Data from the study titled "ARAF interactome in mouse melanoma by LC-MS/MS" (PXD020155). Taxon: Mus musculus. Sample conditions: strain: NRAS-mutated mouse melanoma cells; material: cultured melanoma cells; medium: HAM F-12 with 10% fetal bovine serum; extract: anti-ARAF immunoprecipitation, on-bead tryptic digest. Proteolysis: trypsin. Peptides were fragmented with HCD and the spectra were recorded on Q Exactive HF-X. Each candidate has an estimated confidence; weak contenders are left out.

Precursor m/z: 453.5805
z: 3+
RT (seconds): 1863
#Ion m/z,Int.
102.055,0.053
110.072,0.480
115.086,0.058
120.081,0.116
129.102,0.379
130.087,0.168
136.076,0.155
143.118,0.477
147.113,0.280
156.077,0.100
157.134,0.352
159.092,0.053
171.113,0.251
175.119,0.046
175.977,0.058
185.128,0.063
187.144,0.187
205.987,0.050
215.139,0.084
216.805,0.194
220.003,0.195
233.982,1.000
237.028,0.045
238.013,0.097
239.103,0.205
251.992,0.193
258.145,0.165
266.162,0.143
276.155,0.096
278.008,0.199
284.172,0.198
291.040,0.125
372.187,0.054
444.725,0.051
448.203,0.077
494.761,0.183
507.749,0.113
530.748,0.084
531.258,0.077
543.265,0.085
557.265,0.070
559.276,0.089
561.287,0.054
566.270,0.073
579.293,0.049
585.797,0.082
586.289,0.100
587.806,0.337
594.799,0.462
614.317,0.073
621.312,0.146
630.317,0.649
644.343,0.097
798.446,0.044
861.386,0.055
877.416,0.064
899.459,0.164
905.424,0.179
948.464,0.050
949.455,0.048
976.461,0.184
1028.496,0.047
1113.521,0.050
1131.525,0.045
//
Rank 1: ALIRSQELGDEK
Est. probability: 99%
Modified residues: none
Chemical formula: C57H99N17O21
Monoisotopic mass: 1357.7201 Da
Precursor mass error: -0.3 ppm
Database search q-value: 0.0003
Protein match: Inhibitor of growth protein 1 (Ing1, Q9QXV3)
Protein's organism: Mus musculus
Residues the ladder does not order: I3-R4, S5-E7, G9-D10
Annotated peaks: 147.113 y(1), 276.155 y(2), 448.203 y(4), 561.287 y(5), 905.424 y(8), 587.806 y(10)++, 644.343 y(11)++, 185.128 b(2), 798.446 b(7), 129.102 y(1)-H2O, 130.087 y(1)-NH3, 258.145 y(2)-H2O, 579.293 y(10)-NH3++, 157.134 a(2), 102.055 immonium E